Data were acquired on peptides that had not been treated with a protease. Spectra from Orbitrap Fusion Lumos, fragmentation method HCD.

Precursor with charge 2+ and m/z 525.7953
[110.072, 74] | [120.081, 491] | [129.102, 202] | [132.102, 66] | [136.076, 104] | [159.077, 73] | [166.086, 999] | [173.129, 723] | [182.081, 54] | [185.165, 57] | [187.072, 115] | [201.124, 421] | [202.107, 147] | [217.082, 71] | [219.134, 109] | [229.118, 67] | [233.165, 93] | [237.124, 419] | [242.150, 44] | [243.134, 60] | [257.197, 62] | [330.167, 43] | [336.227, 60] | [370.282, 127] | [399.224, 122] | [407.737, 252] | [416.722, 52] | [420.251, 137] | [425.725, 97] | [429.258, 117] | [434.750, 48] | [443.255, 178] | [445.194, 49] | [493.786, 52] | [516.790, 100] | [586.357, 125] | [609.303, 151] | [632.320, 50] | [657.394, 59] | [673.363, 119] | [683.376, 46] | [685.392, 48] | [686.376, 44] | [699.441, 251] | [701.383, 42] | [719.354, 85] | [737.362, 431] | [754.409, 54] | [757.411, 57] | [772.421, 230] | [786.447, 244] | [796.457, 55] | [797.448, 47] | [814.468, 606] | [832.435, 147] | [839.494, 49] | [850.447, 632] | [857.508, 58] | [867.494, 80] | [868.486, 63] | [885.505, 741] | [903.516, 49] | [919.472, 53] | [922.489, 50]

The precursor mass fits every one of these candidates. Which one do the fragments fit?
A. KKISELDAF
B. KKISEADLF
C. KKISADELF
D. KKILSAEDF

KKISELDAF, candidate A. Matched b and y ion counts: 11 for A, 9 for B, 7 for C and 6 for D.

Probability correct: 99%
Peaks accounted for: y1 166.086, y2 237.124, y8 922.489, b2 257.197, b3 370.282, b5 586.357, b6 699.441, b7 814.468, b7^2 407.737, b8 885.505, b8^2 443.255, b7-H2O 796.457, b7-NH3 797.448, b7-NH3^2 399.224, b8-H2O 867.494, b8-NH3 868.486, a8 857.508, precursor-H2O^2 516.790, int. DA-CO 159.077, int. IS-CO 173.129, int. DA 187.072, int. IS 201.124, int. SE 217.082, int. LD 229.118, int. EL 243.134, int. ISE 330.167, int. SELD 445.194, imm. F 120.081